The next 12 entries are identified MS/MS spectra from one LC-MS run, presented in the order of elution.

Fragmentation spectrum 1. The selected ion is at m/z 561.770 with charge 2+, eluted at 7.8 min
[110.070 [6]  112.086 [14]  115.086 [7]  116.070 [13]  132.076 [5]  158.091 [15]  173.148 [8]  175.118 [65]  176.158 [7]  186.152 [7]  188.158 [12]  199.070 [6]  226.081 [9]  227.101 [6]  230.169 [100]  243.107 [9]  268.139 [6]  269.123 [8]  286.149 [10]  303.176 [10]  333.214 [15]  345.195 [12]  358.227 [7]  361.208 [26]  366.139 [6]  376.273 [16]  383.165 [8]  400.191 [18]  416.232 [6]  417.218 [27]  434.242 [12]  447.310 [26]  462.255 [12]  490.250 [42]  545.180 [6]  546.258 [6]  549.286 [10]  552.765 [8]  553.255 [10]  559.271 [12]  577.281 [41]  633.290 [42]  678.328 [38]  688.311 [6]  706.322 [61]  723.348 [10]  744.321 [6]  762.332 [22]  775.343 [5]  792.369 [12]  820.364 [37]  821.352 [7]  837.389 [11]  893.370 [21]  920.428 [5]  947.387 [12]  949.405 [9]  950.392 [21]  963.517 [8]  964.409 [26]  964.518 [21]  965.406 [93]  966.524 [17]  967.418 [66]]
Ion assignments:
| m/z | ion |
|---|---|
| 230.169 | intact tag |
| 175.118 | y1 |
| 706.322 | b4 |
| 633.290 | y5 |
| 490.250 | b2 |
| 577.281 | b3 |
| 678.328 | a4 |
| 820.364 | b5 |
| 417.218 | y3 |
| 361.208 | b1 |
| 762.332 | y6 |
| 400.191 | y3-NH3 |
| 158.091 | y1-NH3 |
| 333.214 | a1 |
| 112.086 | immonium R-NH3 |
| 559.271 | b3-H2O |
| 792.369 | a5 |
| 462.255 | a2 |
| 286.149 | y2-NH3 |
| 553.255 | precursor-NH3^2 |
| 549.286 | a3 |
| 303.176 | y2 |
| 243.107 | internal NQ |
| 552.765 | precursor-H2O^2 |
| 688.311 | b4-H2O |
| 546.258 | y4 |
| 744.321 | y6-H2O |
Peptide: (+229.16)-MESENQR
Confidence: 99%

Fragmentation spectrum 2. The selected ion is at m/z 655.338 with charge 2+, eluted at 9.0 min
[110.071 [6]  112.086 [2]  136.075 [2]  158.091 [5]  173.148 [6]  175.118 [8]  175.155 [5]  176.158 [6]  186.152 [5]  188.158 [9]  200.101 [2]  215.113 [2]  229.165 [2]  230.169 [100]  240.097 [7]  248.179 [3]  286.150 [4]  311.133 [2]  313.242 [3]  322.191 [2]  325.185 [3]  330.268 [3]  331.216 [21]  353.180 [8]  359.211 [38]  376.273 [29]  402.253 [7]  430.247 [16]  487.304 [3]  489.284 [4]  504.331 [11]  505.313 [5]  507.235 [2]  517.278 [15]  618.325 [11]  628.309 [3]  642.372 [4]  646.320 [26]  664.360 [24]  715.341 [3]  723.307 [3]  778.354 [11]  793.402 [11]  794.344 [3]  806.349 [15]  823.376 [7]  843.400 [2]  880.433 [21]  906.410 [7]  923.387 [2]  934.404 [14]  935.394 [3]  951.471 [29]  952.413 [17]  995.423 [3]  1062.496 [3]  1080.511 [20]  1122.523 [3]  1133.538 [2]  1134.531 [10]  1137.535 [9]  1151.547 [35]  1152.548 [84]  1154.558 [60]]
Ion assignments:
| m/z | ion |
|---|---|
| 230.169 | intact tag |
| 359.211 | b1 |
| 376.273 | y1 |
| 951.471 | y6 |
| 646.320 | b4 |
| 664.360 | y3 |
| 880.433 | y5 |
| 331.216 | a1 |
| 430.247 | b2 |
| 806.349 | b5 |
| 517.278 | b3 |
| 934.404 | b6 |
| 618.325 | a4 |
| 793.402 | y4 |
| 504.331 | y2 |
| 778.354 | a5 |
| 402.253 | a2 |
| 906.410 | a6 |
| 489.284 | a3 |
| 628.309 | b4-H2O |
| 487.304 | y2-NH3 |
Peptide: (+229.16)-EASEC(+57.02)QK(+229.16)
Confidence: 99%

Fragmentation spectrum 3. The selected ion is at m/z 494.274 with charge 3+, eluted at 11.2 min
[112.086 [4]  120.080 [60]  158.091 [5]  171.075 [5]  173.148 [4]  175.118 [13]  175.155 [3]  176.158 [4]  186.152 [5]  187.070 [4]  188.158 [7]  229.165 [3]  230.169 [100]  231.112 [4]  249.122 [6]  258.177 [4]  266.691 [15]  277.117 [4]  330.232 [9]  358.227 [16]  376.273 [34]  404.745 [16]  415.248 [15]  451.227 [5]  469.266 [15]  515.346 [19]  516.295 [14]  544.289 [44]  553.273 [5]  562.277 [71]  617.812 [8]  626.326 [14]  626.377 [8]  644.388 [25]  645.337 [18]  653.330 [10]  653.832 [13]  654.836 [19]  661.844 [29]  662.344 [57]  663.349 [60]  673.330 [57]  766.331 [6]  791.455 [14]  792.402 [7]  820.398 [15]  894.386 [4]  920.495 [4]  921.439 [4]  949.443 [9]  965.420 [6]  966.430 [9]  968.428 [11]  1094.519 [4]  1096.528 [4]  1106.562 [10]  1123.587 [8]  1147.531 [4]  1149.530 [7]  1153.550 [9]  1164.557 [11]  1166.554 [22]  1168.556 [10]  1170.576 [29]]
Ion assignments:
| m/z | ion |
|---|---|
| 230.169 | intact tag |
| 120.080 | immonium F |
| 673.330 | b4 |
| 544.289 | b3 |
| 376.273 | y1 |
| 644.388 | y3-NH3 |
| 515.346 | y2-NH3 |
| 645.337 | a4 |
| 358.227 | b1 |
| 404.745 | y4^2 |
| 469.266 | y5^2 |
| 415.248 | b2 |
| 820.398 | b5 |
| 266.691 | y2^2 |
| 516.295 | a3 |
| 791.455 | y4-NH3 |
| 1106.562 | y7-NH3 |
| 949.443 | b6 |
| 330.232 | a1 |
| 1123.587 | y7 |
| 792.402 | a5 |
| 553.273 | b7^2 |
| 112.086 | immonium R-NH3 |
| 258.177 | y2-NH3^2 |
| 920.495 | y5-NH3 |
Peptide: (+229.16)-QGEEFERK(+229.16)
Confidence: 99%

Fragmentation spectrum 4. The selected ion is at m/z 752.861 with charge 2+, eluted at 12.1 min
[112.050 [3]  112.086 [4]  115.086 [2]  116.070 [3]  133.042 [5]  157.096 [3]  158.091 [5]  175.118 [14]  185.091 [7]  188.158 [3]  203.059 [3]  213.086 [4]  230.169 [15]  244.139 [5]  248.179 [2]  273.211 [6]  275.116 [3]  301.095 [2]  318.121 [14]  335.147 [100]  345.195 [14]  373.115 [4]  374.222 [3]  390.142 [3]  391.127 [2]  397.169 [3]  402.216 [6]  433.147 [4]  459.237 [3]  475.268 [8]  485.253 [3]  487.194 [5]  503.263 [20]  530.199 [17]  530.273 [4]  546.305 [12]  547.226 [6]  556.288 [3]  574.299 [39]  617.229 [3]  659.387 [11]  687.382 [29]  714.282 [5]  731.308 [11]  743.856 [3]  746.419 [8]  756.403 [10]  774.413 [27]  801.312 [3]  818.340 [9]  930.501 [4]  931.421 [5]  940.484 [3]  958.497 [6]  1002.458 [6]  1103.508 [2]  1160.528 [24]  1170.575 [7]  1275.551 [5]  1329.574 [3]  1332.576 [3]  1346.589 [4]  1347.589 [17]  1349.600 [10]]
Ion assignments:
| m/z | ion |
|---|---|
| 335.147 | y2 |
| 574.299 | b4 |
| 687.382 | b5 |
| 774.413 | b6 |
| 1160.528 | y11 |
| 503.263 | b3 |
| 530.199 | y4-NH3 |
| 230.169 | intact tag |
| 175.118 | y1 |
| 318.121 | y2-NH3 |
| 345.195 | b1 |
| 546.305 | a4 |
| 731.308 | y6 |
| 659.387 | a5 |
| 756.403 | b6-H2O |
| 818.340 | y7 |
| 475.268 | a3 |
| 746.419 | a6 |
| 185.091 | internal SP |
| 1170.575 | b10 |
| 958.497 | b8 |
| 1002.458 | y9 |
| 547.226 | y4 |
| 402.216 | b2 |
| 931.421 | y8 |
| 714.282 | y6-NH3 |
| 158.091 | y1-NH3 |
| 133.042 | immonium C(cam) |
| 373.115 | internal PDC(+57.02) |
| 930.501 | a8 |
| 213.086 | internal PD |
| 433.147 | y3-NH3 |
| 112.086 | immonium R-NH3 |
| 157.096 | internal SP-CO |
| 397.169 | internal PSPD |
| 374.222 | a2 |
| 485.253 | b3-H2O |
| 801.312 | y7-NH3 |
| 617.229 | y5-NH3 |
| 556.288 | b4-H2O |
| 940.484 | b8-H2O |
| 743.856 | precursor-H2O^2 |
| 1103.508 | y10 |
Peptide: (+229.16)-DGTALSPSPDC(+57.02)R
Confidence: 99%

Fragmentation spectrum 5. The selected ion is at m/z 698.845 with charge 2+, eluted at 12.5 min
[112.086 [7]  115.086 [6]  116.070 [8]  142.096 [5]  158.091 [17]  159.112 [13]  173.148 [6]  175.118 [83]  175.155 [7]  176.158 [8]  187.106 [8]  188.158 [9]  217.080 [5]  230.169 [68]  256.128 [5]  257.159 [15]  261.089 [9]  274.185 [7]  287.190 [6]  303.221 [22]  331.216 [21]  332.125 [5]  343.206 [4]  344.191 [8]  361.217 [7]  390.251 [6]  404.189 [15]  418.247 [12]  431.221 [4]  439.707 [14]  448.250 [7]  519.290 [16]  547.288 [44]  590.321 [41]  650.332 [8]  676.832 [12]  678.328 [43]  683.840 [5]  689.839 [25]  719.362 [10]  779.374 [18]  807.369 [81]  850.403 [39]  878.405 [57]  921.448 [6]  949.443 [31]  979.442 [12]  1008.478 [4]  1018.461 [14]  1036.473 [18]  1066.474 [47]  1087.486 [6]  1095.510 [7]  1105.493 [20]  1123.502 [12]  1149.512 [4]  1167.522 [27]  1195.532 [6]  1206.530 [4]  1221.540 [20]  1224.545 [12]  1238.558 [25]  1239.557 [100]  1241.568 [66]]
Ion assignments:
| m/z | ion |
|---|---|
| 175.118 | y1 |
| 807.369 | b5 |
| 230.169 | intact tag |
| 878.405 | b6 |
| 1066.474 | y10 |
| 547.288 | b3 |
| 678.328 | b4 |
| 590.321 | y6 |
| 850.403 | y8 |
| 949.443 | b7 |
| 689.839 | precursor-H2O^2 |
| 303.221 | a1 |
| 331.216 | b1 |
| 1105.493 | b9-H2O |
| 1036.473 | b8 |
| 779.374 | a5 |
| 158.091 | y1-NH3 |
| 257.159 | y2-NH3 |
| 1018.461 | b8-H2O |
| 159.112 | internal SV-CO |
| 979.442 | y9 |
| 418.247 | b2 |
| 1123.502 | b9 |
| 719.362 | y7 |
| 261.089 | internal EM |
| 344.191 | y3-NH3 |
| 650.332 | a4 |
| 187.106 | internal SV |
| 1095.510 | a9 |
| 361.217 | y3 |
| 112.086 | immonium R-NH3 |
| 274.185 | y2 |
| 448.250 | y4 |
| 921.448 | a7 |
| 390.251 | a2 |
| 332.125 | internal MEA |
| 217.080 | internal SE |
| 343.206 | y3-H2O |
| 1008.478 | a8 |
| 431.221 | y4-NH3 |
Peptide: (+229.16)-TSEMEAASSVR
Confidence: 99%

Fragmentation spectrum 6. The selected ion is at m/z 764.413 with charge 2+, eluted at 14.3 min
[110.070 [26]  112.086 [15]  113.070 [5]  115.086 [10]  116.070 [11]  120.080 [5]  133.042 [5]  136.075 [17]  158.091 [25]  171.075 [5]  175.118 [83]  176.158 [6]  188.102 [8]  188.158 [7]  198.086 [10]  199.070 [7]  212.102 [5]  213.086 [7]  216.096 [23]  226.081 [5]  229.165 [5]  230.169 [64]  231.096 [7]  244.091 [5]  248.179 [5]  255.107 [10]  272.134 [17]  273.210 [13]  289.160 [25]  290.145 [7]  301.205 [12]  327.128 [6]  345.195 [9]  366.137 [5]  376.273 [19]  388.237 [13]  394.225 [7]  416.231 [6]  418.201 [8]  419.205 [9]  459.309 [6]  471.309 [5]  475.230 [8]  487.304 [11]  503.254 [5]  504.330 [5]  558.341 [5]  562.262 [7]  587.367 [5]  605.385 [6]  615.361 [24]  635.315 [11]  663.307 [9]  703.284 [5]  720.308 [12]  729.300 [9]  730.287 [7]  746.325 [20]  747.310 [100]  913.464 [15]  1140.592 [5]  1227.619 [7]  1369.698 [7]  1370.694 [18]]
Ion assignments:
| m/z | ion |
|---|---|
| 175.118 | y1 |
| 230.169 | intact tag |
| 158.091 | y1-NH3 |
| 615.361 | b4 |
| 112.086 | immonium R-NH3 |
| 913.464 | y8 |
| 273.210 | a1 |
| 388.237 | b2 |
| 301.205 | b1 |
| 487.304 | b3 |
| 1227.619 | y11 |
| 459.309 | a3 |
| 503.254 | y4 |
| 1140.592 | y10 |
| 587.367 | a4 |
Peptide: (+229.16)-ASVQPLAEQAER
Confidence: 99%

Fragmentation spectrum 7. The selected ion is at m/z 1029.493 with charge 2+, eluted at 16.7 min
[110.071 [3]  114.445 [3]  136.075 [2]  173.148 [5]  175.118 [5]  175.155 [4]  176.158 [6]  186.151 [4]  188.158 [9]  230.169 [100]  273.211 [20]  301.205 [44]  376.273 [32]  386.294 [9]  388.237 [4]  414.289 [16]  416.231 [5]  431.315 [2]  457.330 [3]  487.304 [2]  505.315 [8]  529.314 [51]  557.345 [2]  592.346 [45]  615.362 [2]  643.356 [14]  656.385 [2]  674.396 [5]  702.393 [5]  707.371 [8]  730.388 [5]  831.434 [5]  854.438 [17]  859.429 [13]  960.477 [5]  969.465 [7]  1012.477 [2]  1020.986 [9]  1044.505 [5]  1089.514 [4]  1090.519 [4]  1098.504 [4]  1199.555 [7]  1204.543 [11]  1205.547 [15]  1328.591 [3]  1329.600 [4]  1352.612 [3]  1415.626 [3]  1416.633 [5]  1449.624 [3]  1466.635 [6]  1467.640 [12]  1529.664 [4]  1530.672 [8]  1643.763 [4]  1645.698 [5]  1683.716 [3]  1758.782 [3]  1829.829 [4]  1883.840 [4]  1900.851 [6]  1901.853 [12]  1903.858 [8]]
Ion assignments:
| m/z | ion |
|---|---|
| 230.169 | intact tag |
| 529.314 | b3 |
| 592.346 | y3 |
| 301.205 | b1 |
| 376.273 | y1 |
| 273.211 | a1 |
| 854.438 | y5 |
| 414.289 | b2 |
| 1205.547 | b9 iso1 |
| 643.356 | b4 |
| 859.429 | b6 |
| 1204.543 | b9 |
| 386.294 | a2 |
| 1020.986 | precursor-NH3^2 |
| 505.315 | y2 |
| 707.371 | y4 |
| 969.465 | y6 |
| 1199.555 | y8 |
| 1466.635 | b11 |
| 730.388 | b5 |
| 702.393 | a5 |
| 1416.633 | y10 iso1 |
| 831.434 | a6 |
| 960.477 | b7 |
| 1529.664 | y11 |
| 1098.504 | y7 |
| 1090.519 | b8 iso1 |
| 1089.514 | b8 |
| 1329.600 | y9 iso1 |
| 1415.626 | y10 |
| 1328.591 | y9 |
| 615.362 | a4 |
| 487.304 | y2-H2O |
Peptide: (+229.16)-AIDNSETEDFDSEK(+229.16)
Confidence: 99%

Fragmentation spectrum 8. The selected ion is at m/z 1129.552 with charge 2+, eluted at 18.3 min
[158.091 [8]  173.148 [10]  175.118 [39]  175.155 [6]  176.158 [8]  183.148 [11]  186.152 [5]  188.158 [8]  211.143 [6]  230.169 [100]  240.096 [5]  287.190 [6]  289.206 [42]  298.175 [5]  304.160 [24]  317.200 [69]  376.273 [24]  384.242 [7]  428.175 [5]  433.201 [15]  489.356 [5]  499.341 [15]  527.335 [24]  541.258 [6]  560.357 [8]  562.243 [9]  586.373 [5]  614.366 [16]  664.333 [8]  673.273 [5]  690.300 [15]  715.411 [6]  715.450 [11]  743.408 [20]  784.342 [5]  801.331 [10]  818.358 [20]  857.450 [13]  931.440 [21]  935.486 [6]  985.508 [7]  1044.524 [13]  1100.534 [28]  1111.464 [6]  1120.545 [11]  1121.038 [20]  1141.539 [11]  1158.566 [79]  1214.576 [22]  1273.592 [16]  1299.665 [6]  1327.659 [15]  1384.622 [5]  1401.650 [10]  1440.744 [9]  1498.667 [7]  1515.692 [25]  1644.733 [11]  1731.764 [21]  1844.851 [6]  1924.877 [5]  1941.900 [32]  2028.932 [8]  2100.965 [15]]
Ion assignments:
| m/z | ion |
|---|---|
| 230.169 | intact tag |
| 1158.566 | y9 |
| 317.200 | b1 |
| 289.206 | a1 |
| 175.118 | y1 |
| 1941.900 | y16 |
| 1100.534 | b8 |
| 1515.692 | y12 |
| 527.335 | b3 |
| 304.160 | y2 |
| 1214.576 | b9 |
| 931.440 | y7 |
| 1731.764 | y14 |
| 1121.038 | precursor-NH3^2 |
| 818.358 | y6 |
| 743.408 | b5 |
| 614.366 | b4 |
| 1273.592 | y10 |
| 433.201 | y3 |
| 1327.659 | b10 |
| 499.341 | a3 |
| 690.300 | y5 |
| 1044.524 | y8 |
| 857.450 | b6 |
| 1141.539 | y9-NH3 |
| 183.148 | internal PL-CO |
| 1644.733 | y13 |
| 1120.545 | precursor-H2O^2 |
| 1401.650 | y11 |
| 801.331 | y6-NH3 |
| 562.243 | y4 |
| 1440.744 | b11 |
| 158.091 | y1-NH3 |
| 985.508 | b7 |
| 1498.667 | y12-NH3 |
| 1299.665 | a10 |
| 715.411 | a5 |
| 541.258 | internal PLSEN |
| 211.143 | internal PL |
| 1844.851 | y15 |
| 298.175 | internal PLS |
| 673.273 | y5-NH3 |
| 586.373 | a4 |
| 1384.622 | y11-NH3 |
| 1924.877 | y16-NH3 |
Peptide: (+229.16)-SPLSENQDNLLQQEEER
Confidence: 99%

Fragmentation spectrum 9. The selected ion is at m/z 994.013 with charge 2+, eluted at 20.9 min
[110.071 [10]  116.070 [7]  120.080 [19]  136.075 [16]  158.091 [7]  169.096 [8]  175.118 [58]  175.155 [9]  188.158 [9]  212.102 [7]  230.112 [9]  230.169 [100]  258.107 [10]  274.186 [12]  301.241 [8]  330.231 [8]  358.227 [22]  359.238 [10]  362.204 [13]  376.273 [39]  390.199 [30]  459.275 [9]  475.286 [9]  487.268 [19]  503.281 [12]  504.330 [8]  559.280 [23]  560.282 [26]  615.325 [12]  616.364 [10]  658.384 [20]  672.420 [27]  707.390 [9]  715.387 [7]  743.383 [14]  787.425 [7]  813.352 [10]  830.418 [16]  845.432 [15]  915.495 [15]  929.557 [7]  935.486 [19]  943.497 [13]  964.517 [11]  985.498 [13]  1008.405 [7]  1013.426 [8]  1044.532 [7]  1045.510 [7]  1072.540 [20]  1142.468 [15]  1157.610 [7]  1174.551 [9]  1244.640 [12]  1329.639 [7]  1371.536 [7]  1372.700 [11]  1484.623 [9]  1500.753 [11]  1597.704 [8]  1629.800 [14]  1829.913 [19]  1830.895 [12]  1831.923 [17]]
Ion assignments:
| m/z | ion |
|---|---|
| 230.169 | intact tag |
| 175.118 | y1 |
| 358.227 | b1 |
| 1072.540 | b7 |
| 658.384 | y6 |
| 487.268 | b2 |
| 830.418 | b5 |
| 743.383 | b4 |
| 1629.800 | y14 |
| 985.498 | precursor-NH3^2 |
| 943.497 | b6 |
| 1244.640 | y11 |
| 615.325 | b3 |
| 1372.700 | y12 |
| 1500.753 | y13 |
| 359.238 | y3 |
| 459.275 | a2 |
| 330.231 | a1 |
| 715.387 | a4 |
| 787.425 | y7 |
| 1157.610 | y10 |
| 1329.639 | b9 |
| 158.091 | y1-NH3 |
| 1044.532 | y9 |
Peptide: (+229.16)-QEQQSLEQEGLEALR
Confidence: 99%

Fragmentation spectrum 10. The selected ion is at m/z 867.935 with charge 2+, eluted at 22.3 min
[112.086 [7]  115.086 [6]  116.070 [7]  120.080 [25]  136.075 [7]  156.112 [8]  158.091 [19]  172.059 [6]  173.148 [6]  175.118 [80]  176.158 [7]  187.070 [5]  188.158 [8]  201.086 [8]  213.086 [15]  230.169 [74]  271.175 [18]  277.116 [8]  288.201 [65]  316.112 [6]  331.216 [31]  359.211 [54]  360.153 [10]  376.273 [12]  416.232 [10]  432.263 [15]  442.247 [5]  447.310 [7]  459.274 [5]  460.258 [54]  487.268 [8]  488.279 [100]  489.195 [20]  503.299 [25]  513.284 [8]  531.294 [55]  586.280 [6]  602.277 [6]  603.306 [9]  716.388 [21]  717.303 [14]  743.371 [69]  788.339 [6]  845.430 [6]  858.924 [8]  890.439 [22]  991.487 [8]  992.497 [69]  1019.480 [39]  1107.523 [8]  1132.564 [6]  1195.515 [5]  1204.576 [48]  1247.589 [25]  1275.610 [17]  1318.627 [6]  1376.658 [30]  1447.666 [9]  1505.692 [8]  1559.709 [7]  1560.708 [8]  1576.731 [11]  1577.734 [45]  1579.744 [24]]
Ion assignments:
| m/z | ion |
|---|---|
| 488.279 | y4 |
| 175.118 | y1 |
| 230.169 | intact tag |
| 992.497 | y8 |
| 743.371 | b5 |
| 288.201 | y2 |
| 531.294 | b3 |
| 359.211 | b1 |
| 460.258 | b2 |
| 1204.576 | y10 |
| 1019.480 | b7 |
| 331.216 | a1 |
| 1376.658 | y12 |
| 120.080 | immonium F |
| 503.299 | a3 |
| 1247.589 | b9 |
| 890.439 | b6 |
| 716.388 | y6 |
| 489.195 | internal PDFE |
| 158.091 | y1-NH3 |
| 271.175 | y2-NH3 |
| 1275.610 | y11 |
| 432.263 | a2 |
| 213.086 | internal PD |
| 717.303 | internal PDFELD |
| 360.153 | internal PDF |
| 603.306 | y5 |
| 1447.666 | b11 |
| 277.116 | internal FE |
| 991.487 | a7 |
| 1107.523 | y9 |
| 201.086 | internal AE |
| 513.284 | b3-H2O |
| 858.924 | precursor-H2O^2 |
| 112.086 | immonium R-NH3 |
| 316.112 | internal DAE |
| 1318.627 | b10 |
| 586.280 | y5-NH3 |
| 602.277 | internal PDFEL |
| 1132.564 | b8 |
| 845.430 | y7 |
| 442.247 | b2-H2O |
| 187.070 | internal DA |
Peptide: (+229.16)-ETAPDFELDAELR
Confidence: 99%

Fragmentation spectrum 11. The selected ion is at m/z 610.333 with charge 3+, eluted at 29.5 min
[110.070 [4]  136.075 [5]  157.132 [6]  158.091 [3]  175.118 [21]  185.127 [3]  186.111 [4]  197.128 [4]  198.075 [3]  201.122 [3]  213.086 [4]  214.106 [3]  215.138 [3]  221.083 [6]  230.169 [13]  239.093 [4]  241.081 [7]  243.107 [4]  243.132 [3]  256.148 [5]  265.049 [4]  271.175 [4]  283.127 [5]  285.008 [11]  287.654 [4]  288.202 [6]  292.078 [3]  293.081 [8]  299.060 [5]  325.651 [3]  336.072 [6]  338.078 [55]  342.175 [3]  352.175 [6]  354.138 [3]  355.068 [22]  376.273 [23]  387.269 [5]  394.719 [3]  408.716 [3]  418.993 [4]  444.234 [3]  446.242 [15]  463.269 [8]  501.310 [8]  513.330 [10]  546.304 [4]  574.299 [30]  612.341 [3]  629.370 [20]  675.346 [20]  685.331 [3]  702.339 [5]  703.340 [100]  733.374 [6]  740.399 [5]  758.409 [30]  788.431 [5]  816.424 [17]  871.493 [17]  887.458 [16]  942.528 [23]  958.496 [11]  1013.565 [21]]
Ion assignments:
| m/z | ion |
|---|---|
| 703.340 | b4 |
| 758.409 | y6 |
| 574.299 | b3 |
| 942.528 | y8 |
| 175.118 | y1 |
| 1013.565 | y9 |
| 629.370 | y5 |
| 675.346 | a4 |
| 816.424 | b5 |
| 871.493 | y7 |
| 887.458 | b6 |
| 446.242 | b2 |
| 230.169 | intact tag |
| 958.496 | b7 |
| 501.310 | y4 |
| 157.132 | internal IA-CO |
| 288.202 | y2 |
| 740.399 | y6-H2O |
| 387.269 | y3 |
| 788.431 | a5 |
| 271.175 | y2-NH3 |
| 243.107 | internal QN |
| 546.304 | a3 |
| 185.127 | internal IA |
| 612.341 | y5-NH3 |
| 243.132 | internal EI |
| 342.175 | internal QNV |
| 215.138 | internal EI-CO |
| 158.091 | y1-NH3 |
| 685.331 | b4-H2O |
Peptide: (+229.16)-SEQEIAALEQNVIR
Confidence: 99%

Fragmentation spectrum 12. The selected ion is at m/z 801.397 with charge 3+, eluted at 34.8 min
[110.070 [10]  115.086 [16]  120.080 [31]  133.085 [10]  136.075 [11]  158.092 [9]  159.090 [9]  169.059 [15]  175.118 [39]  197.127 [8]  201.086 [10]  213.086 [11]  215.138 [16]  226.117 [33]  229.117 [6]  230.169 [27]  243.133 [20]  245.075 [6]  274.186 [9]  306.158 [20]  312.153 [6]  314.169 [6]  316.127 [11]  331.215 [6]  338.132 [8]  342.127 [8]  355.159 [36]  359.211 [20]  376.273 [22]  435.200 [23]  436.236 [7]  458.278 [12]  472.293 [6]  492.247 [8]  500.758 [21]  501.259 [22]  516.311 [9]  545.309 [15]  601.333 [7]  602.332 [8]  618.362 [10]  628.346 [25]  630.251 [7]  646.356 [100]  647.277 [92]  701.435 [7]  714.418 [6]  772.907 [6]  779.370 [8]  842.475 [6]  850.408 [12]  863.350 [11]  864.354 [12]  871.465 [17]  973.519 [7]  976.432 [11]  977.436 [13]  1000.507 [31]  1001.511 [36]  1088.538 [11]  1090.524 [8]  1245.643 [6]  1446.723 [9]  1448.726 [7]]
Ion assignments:
| m/z | ion |
|---|---|
| 646.356 | b4 |
| 647.277 | y5 |
| 175.118 | y1 |
| 355.159 | internal PQE |
| 1001.511 | b7 iso1 |
| 226.117 | internal PQ |
| 1000.507 | b7 |
| 230.169 | intact tag |
| 628.346 | b4-H2O |
| 435.200 | y3 |
| 243.133 | internal EL |
| 306.158 | y2 |
| 359.211 | b1 |
| 871.465 | b6 |
| 215.138 | internal IT |
| 545.309 | b3 |
| 977.436 | y8 iso1 |
| 458.278 | b2 |
| 864.354 | y7 iso1 |
| 863.350 | y7 |
| 976.432 | y8 |
| 213.086 | internal DP |
| 201.086 | internal EA |
| 618.362 | a4 |
| 158.092 | y1-NH3 |
| 342.127 | internal PDE |
| 197.127 | internal IT-H2O |
| 630.251 | y5-NH3 |
| 314.169 | internal LEA |
| 245.075 | internal DE |
| 331.215 | a1 |
Peptide: (+229.16)-EVSTPQELEALITDPDEMR
Confidence: 99%

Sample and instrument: Protein cleavage by trypsin. Peptides were fragmented with HCD.